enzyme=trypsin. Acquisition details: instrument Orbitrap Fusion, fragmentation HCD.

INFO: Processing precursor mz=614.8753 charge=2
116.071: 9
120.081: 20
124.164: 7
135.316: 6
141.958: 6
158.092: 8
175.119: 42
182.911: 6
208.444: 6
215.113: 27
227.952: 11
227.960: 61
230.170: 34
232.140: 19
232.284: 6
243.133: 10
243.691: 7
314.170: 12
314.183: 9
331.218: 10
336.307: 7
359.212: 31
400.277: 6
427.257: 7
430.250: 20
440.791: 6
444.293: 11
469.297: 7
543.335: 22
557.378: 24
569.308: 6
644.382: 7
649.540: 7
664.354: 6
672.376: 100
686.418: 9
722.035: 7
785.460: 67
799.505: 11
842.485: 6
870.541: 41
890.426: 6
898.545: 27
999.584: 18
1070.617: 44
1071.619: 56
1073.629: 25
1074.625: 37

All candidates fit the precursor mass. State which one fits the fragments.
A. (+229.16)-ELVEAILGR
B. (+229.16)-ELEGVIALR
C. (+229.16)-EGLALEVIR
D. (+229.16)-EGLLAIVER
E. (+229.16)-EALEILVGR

Candidate E. A count of matched b and y ions gives 4 for A, 3 for B, 4 for C, 3 for D and 13 for E.

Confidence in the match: 99%
Fragment ions: {"b4": 672.376, "b5": 785.460, "y1": 175.119, "y8": 870.541, "tag ion": 230.170, "b1": 359.212, "b6": 898.545, "y2-NH3": 215.113, "y5": 557.378, "b3": 543.335, "b2": 430.250, "y2": 232.140, "int. ALE": 314.170, "y7": 799.505, "y4": 444.293, "a1": 331.218, "int. LE": 243.133, "y3-NH3": 314.183, "y6": 686.418, "y1-NH3": 158.092, "a4": 644.382, "y8-NH3++": 427.257}